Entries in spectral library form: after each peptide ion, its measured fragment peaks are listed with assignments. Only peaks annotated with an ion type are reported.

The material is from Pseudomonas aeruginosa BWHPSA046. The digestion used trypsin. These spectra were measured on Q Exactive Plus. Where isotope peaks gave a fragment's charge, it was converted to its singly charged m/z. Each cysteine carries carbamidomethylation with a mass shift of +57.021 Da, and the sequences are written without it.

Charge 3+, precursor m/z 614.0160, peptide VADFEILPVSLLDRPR
143.118	328	a2
171.113	281	b2
175.119	145	y1
201.124	82	internal SL
235.108	140	internal DF-CO
263.102	71	internal DF
272.175	112	y2
277.119	138	internal FE
286.141	211	b3
392.148	56	internal DFE
428.273	307	y3
704.421	324	y12^2+
1052.621	702	y9
1165.709	373	y10
1278.787	630	y11
1554.902	648	y13
1669.931	999	y14
1740.970	472	y15
Match probability: 0.99

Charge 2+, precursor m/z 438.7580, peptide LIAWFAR
86.097	844	imm L/I
120.081	33	imm F
158.092	13	y1-NH3
159.092	21	imm W
175.119	76	y1
199.180	575	a2
219.113	24	internal FA
227.175	139	b2
229.130	24	y2-NH3
230.128	17	internal AW-CO
246.156	18	y2
258.125	49	internal AW
376.198	48	y3-NH3
393.224	83	y3
405.191	47	internal AWF
579.302	180	y4
633.314	22	y5-NH3
650.340	999	y5
763.426	80	y6
Match probability: 0.99

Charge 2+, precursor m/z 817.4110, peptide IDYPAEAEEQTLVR
136.076	427	imm Y
141.102	28	internal PA-CO
169.097	82	internal PA
175.119	105	y1
201.123	25	a2
229.118	105	b2
233.128	28	internal YP-CO
261.124	37	internal YP
274.187	17	y2
298.140	87	internal PAE
369.179	40	internal PAEA
392.183	23	b3
488.321	36	y4
616.378	58	y5
745.423	70	y6
874.466	152	y7
945.498	321	y8
1057.529	21	y9-NH3
1074.549	222	y9
1145.585	266	y10
1224.632	53	y11-H2O
1242.631	999	y11
1405.702	160	y12
1520.712	31	y13
Match probability: 0.99

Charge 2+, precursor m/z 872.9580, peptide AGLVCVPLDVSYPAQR
129.066	29	b2
136.076	94	imm Y
175.119	62	y1
242.150	176	b3
297.157	54	internal PAQ
303.177	71	y2
341.217	63	b4
359.174	27	internal VCV
471.272	42	y4
501.251	64	b5
600.320	47	b6
721.368	51	y6
820.432	73	y7
1145.595	999	y10
1244.657	88	y11
1404.696	136	y12
Match probability: 0.99

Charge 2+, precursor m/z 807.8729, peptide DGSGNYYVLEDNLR
136.075	345	imm Y
145.061	98	a2
175.119	363	y1
200.139	50	internal NL-CO
228.134	96	internal NL
402.246	136	y3
414.126	199	b5-NH3
431.154	67	b5
517.271	190	y4
577.188	133	b6-NH3
594.214	120	b6
646.317	246	y5
759.399	999	y6
858.467	834	y7
1021.524	960	y8
1184.585	368	y9
Match probability: 0.99